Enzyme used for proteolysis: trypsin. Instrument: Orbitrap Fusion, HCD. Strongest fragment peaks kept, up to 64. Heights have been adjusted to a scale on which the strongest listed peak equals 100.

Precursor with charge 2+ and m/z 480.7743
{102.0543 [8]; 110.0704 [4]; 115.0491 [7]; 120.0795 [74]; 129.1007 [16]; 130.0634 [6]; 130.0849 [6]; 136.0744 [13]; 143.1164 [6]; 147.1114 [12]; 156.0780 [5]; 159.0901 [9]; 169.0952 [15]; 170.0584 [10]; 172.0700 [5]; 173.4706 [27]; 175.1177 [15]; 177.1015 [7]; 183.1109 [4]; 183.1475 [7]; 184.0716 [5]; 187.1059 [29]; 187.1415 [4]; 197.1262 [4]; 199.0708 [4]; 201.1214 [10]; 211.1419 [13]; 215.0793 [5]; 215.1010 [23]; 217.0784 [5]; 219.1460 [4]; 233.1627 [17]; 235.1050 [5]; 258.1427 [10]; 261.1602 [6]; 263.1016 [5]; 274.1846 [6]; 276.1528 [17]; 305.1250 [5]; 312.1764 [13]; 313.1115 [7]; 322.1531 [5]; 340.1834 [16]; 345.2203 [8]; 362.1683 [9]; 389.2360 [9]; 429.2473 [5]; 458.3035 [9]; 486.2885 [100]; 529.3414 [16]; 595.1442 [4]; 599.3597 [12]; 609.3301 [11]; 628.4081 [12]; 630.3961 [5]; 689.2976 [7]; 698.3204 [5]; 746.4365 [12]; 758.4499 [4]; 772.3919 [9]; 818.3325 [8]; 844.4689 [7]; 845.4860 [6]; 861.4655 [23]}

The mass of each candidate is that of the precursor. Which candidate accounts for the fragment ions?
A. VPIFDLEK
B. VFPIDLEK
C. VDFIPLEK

C, that is, VDFIPLEK.

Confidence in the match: 99%
Identified fragments: 147.1114: y1, 276.1528: y2, 389.2360: y3, 486.2885: y4, 746.4365: y6, 861.4655: y7, 215.1010: b2, 362.1683: b3, 129.1007: y1-H2O, 130.0849: y1-NH3, 258.1427: y2-H2O, 187.1059: a2, 183.1475: IP-CO internal, 211.1419: IP internal, 235.1050: DF-CO internal, 263.1016: DF internal, 340.1834: PLE internal, 102.0543: imm E, 120.0795: imm F